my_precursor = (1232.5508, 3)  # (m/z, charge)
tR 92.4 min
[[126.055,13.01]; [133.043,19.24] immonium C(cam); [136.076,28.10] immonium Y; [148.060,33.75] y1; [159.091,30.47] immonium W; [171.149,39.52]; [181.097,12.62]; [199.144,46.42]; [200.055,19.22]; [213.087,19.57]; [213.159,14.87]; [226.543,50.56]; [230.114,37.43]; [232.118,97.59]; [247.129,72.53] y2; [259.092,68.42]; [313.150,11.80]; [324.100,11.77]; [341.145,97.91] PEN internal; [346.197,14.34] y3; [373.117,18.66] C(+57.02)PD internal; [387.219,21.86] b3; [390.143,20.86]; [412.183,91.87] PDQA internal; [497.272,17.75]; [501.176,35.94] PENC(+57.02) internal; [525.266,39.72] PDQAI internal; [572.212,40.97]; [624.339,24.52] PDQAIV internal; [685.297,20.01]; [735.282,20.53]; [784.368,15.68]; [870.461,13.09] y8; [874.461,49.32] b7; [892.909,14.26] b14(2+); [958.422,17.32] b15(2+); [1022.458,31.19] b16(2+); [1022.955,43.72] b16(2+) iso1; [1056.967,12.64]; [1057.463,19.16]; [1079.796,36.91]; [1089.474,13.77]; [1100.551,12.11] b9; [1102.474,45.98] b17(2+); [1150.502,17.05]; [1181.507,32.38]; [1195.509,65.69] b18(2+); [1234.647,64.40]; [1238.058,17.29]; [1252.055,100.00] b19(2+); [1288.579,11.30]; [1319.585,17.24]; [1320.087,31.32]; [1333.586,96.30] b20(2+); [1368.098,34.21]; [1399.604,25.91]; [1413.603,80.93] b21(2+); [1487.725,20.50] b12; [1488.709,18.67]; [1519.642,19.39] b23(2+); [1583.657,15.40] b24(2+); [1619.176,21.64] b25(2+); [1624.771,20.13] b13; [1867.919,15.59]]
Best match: VMRPVYQPENC(+57.02)IHC(+57.02)MQC(+57.02)WLYC(+57.02)PDQAIVVE
How sure: very high, 99%
Mods: carbamidomethylation on C11, carbamidomethylation on C14, carbamidomethylation on C17 and carbamidomethylation on C21
Mass error: -0.4 ppm
Share of listed intensity explained: 56%
Backbone bonds with an ion: 19 of 28
Protein's organism: Fervidobacterium pennivorans
Observed mass: 3694.631 Da
Termini: one end was not made by the enzyme
Order not shown by the fragments: V1-R3, P4-Q7, P8-E9, N10-I12, P22-D23

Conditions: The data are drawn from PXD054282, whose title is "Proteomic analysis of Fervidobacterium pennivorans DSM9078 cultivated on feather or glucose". The origin of the sample is Fervidobacterium pennivorans DSM 9078. Sample conditions: strain: DSM 9078; genome: CP003260. The protease here was trypsin. Acquisition instrument: Orbitrap Exploris 480.